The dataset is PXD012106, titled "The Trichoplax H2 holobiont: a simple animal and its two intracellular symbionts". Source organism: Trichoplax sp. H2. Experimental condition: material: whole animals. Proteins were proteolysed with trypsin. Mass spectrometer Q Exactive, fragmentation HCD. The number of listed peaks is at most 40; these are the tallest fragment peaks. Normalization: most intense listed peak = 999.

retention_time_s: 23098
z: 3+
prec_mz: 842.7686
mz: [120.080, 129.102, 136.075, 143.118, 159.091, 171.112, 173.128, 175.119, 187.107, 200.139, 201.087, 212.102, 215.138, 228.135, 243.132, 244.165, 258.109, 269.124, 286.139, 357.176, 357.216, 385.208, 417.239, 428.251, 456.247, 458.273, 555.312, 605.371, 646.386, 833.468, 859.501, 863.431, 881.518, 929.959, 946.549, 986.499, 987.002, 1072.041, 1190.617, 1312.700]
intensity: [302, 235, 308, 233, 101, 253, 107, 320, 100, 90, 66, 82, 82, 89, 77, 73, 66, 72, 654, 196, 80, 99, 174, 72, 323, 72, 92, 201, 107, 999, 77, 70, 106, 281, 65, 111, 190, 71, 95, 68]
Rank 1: VADVAVIGRPDDDAGELPMAFIVR (0.90)
Mods: none
Formula: C111H180N30O35S
Precursor error: -4.3 ppm
Backbone bonds with an ion: 11 of 23
Matched peaks:
833.468,y7
286.139,b3
456.247,b5
175.119,y1
120.080,immonium F
929.959,y17^2
171.112,b2
143.118,a2
605.371,y5
357.176,int(ADVA)
987.002,y18^2 M+1
417.239,y7^2
986.499,y18^2
881.518,b9
385.208,b4
1190.617,b12-H2O
555.312,b6
215.138,int(EL-CO)
243.132,int(EL)
428.251,a5
258.109,int(AGE)
946.549,y8